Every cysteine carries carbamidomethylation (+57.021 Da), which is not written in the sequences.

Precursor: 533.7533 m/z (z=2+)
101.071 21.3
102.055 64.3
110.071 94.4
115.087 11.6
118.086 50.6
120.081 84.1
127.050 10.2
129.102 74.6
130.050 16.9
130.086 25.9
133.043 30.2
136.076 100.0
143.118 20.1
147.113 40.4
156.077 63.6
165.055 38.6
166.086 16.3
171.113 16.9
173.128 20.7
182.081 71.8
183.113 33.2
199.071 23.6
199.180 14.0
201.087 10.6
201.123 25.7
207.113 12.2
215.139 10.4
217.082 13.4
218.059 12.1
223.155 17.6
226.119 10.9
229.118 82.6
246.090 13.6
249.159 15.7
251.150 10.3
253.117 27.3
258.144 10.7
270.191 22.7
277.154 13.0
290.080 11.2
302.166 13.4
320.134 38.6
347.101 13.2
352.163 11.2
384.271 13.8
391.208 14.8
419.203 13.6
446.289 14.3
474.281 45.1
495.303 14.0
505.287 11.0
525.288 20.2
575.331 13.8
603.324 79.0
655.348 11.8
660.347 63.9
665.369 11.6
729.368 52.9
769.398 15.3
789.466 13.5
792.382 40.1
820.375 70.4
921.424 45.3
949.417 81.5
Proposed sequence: RFGLEGCEV
Conf.: secure, 98%
Chemical formula: C45H71N13O15S | Calculated monoisotopic mass: 1065.4913 Da | Error: +0.7 ppm | Cleavages seen: 5 of 8 | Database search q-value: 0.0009 | Residues the ladder does not order: R1-L4
What each peak is: 120.081 Imm-F; 229.118 y2-H2O; 949.417 b8; 603.324 b5; 820.375 b7; 102.055 Imm-E; 660.347 b6; 118.086 y1; 921.424 a8; 474.281 b4; 792.382 a7; 133.043 Imm-C(cam); 446.289 a4; 575.331 a5; 302.166 b5(2+); 347.101 EGC internal

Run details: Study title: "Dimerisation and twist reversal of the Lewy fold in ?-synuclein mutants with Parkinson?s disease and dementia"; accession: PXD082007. The biological source of the sample is Homo sapiens. The sample: material: brain; extract: sarkosyl-insoluble fraction; method: label-free LC-MS/MS, Q Exactive Plus. The peptides result from digestion with trypsin. For these spectra the fragmentation method was HCD.